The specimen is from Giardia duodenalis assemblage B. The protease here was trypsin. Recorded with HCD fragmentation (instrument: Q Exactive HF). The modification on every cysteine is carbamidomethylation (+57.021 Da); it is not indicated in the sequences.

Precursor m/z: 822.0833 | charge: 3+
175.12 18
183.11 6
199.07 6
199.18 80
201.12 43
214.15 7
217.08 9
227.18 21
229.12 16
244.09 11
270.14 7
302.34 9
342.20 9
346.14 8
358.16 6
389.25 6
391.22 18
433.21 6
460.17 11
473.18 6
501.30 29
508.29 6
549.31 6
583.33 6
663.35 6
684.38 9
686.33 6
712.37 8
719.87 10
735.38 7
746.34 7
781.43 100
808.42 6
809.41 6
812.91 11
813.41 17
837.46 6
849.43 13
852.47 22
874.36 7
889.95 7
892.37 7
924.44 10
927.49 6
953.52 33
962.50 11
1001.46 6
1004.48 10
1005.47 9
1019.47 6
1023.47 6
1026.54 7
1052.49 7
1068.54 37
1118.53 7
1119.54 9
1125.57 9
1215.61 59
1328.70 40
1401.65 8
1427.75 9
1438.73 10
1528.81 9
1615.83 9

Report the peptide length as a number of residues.
Length: 22 residues.

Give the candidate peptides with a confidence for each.
LIDTNEYSTVIFDTAPTGHTLR - near certain, 99%

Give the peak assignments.
175.12 (y1) | 183.11 (int TV-H2O) | 199.07 (int DT-H2O) | 199.18 (a2) | 201.12 (int TV) | 217.08 (int DT) | 227.18 (b2) | 229.12 (int ID) | 244.09 (int NE) | 270.14 (int TAP) | 342.20 (b3) | 389.25 (y3) | 391.22 (y7²⁺) | 460.17 (int DTNE) | 583.33 (y5) | 684.38 (y6) | 686.33 (b6) | 781.43 (y7) | 808.42 (y15²⁺) | 852.47 (y8) | 889.95 (y16²⁺) | 953.52 (y9) | 1019.47 (b9-H2O) | 1068.54 (y10) | 1118.53 (b10-H2O) | 1119.54 (y20²⁺) | 1215.61 (y11) | 1328.70 (y12) | 1427.75 (y13) | 1528.81 (y14) | 1615.83 (y15)

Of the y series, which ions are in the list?
y1, y3, y5, y6, y7, y8, y9, y10, y11, y12, y13, y14, y15, y16 and y20.